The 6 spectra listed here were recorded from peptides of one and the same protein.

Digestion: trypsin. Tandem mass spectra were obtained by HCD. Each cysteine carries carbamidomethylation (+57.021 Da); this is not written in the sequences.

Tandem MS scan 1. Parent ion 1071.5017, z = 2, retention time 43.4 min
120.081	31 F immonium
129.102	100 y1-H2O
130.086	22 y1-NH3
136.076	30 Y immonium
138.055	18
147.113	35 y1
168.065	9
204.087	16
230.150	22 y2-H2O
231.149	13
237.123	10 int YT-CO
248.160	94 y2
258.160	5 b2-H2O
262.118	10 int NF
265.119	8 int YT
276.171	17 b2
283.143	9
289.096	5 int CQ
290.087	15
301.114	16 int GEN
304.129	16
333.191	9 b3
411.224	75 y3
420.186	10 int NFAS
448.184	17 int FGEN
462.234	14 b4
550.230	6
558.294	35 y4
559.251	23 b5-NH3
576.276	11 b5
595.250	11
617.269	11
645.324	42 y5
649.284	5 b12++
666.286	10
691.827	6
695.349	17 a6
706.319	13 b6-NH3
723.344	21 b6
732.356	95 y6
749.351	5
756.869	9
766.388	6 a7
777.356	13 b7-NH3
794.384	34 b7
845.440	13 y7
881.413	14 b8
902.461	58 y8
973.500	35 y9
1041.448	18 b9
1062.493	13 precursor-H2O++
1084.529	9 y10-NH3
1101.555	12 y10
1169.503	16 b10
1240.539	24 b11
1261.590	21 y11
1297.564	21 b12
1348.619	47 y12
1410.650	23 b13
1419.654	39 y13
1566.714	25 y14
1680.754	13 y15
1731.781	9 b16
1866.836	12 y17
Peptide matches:
* KFGENFASCQAGISSFYTK (almost certain, 99%)

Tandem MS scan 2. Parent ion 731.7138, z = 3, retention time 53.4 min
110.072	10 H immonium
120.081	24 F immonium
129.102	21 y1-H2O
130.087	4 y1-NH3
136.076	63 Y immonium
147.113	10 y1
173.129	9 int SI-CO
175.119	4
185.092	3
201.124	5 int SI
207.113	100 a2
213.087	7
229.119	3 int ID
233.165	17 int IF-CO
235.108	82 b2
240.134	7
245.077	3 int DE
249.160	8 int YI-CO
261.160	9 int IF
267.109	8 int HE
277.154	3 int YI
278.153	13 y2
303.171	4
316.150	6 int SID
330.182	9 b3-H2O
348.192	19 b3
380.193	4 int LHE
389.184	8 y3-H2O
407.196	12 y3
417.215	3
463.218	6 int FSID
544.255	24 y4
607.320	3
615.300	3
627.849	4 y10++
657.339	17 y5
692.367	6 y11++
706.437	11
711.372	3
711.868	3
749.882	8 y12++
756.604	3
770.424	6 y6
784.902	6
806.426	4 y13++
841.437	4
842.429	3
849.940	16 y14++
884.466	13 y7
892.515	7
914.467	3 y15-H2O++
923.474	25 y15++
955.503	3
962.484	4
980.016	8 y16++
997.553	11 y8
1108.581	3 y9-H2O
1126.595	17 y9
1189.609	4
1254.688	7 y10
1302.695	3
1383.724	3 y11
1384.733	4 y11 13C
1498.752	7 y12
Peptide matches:
* AYIFSIDEKELNILHEMK (almost certain, 99%)

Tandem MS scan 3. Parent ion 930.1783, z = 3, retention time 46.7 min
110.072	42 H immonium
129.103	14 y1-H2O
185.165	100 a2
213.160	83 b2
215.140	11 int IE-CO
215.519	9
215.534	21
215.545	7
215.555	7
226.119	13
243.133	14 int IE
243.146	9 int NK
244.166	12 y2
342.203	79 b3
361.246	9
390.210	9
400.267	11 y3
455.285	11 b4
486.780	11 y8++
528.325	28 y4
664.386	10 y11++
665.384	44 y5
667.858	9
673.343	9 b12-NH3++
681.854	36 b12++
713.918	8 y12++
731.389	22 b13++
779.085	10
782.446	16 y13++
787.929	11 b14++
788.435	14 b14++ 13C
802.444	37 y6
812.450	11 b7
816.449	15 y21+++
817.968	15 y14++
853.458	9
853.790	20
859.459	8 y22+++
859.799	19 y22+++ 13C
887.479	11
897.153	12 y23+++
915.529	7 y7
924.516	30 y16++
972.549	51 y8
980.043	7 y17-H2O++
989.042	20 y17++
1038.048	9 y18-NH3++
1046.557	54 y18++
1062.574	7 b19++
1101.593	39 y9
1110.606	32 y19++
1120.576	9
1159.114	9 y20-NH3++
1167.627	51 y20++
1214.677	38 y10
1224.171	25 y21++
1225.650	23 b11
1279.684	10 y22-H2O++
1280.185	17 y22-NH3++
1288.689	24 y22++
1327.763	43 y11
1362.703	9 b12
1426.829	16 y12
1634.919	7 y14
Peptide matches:
* VIELNKDENVAHVLLEGLHHQRPK (almost certain, 99%)

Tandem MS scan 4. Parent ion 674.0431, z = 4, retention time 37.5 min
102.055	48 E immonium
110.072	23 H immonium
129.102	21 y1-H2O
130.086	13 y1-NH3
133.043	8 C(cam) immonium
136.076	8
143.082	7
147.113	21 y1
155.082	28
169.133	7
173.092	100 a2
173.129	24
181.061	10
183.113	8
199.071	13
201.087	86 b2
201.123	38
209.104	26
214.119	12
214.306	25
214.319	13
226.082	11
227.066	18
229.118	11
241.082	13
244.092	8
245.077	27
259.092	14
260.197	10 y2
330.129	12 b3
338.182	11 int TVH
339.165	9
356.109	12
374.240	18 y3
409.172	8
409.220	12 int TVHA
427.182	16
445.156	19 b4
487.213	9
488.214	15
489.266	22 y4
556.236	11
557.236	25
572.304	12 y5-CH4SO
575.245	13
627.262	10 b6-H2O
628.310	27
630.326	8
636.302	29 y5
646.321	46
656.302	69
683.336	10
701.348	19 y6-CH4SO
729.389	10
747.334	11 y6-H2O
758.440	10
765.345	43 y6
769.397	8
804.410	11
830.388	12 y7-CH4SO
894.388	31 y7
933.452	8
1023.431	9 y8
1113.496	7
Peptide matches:
* AEEDLSITVHATCENEEEM(ox)DNLK (almost certain, 99%)

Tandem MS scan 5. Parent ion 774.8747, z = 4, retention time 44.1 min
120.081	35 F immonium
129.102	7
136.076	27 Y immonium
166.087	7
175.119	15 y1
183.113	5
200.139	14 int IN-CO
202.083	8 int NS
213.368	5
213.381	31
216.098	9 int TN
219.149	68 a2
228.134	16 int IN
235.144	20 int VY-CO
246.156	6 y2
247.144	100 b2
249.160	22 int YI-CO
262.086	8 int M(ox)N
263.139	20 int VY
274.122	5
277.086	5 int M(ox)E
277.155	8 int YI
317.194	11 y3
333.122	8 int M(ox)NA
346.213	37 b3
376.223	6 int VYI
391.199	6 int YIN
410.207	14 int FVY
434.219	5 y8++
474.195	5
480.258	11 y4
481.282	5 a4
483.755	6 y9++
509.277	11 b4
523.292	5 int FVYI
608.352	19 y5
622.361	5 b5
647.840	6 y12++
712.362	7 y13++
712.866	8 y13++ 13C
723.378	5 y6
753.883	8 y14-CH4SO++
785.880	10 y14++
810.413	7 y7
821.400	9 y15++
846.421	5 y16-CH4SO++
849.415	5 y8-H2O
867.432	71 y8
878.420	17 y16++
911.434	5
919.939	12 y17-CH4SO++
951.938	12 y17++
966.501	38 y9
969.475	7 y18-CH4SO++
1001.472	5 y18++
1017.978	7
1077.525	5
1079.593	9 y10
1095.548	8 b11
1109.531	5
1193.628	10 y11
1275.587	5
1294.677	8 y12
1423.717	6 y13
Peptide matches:
* VFVYINSGSGAVM(ox)NAM(ox)ETNLVGSDKYAAR (almost certain, 99%)

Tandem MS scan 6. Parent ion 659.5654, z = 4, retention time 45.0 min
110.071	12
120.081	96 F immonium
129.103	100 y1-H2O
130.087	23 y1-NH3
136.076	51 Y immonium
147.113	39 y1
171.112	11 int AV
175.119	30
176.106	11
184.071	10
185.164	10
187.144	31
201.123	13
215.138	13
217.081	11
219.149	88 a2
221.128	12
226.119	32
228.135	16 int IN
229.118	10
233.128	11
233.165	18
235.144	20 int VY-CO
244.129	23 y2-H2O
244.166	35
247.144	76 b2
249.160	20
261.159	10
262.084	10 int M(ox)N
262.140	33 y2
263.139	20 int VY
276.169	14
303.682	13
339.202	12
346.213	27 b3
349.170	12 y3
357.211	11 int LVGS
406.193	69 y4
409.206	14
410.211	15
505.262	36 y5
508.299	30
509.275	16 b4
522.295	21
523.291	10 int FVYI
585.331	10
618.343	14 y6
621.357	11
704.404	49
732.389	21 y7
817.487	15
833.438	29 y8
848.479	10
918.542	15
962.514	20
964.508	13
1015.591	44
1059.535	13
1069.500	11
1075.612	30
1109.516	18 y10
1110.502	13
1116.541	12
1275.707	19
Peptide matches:
* VFVYINSGSGAVM(ox)NAM(ox)ETNLVGSDK (almost certain, 99%)
Likely co-fragmented peptide: FKVDLTPYPTISSINKR (3+, m/z 660.37): y1 175.12, b2 276.17, y6 704.40, y7 817.49, y8 918.54, b8 964.51, y9 1015.59, b11 1275.71

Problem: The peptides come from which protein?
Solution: Integrin alpha-4 (ITGA4, P13612, Homo sapiens).

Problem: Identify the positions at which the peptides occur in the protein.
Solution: KFGENFASCQAGISSFYTK (190-208), AYIFSIDEKELNILHEMK (281-298), VFVYINSGSGAVMNAMETNLVGSDK (339-363), VFVYINSGSGAVMNAMETNLVGSDKYAAR (339-367), AEEDLSITVHATCENEEEMDNLK (738-760), VIELNKDENVAHVLLEGLHHQRPK (950-973).

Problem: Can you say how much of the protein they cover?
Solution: A total of 113 of 1032 residues (11%).